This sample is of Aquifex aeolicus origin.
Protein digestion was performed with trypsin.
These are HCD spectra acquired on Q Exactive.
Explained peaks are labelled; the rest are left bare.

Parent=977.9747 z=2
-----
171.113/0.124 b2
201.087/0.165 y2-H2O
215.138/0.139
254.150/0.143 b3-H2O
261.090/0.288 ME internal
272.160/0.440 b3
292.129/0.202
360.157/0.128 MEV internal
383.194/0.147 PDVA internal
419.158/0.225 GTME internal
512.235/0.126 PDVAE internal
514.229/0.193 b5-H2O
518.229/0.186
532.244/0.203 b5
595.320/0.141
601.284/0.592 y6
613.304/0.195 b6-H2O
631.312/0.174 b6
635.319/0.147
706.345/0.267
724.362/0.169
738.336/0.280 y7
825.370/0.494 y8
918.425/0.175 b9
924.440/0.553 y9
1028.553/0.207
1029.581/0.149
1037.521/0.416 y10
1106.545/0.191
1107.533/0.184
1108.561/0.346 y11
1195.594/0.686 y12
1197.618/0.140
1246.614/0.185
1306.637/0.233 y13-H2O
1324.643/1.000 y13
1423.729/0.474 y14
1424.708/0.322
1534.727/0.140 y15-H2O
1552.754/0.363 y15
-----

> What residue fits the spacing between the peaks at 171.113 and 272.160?
The gap amounts to 101.047; the matching residue is threonine (T) at residue mass 101.048.

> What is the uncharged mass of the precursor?
By the relation M = (m/z − 1.00728) × 2, M is 1953.935 Da.

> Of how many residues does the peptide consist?
19 amino acid residues.

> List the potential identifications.
* IGTMEVESALVSHPDVAEA, 99%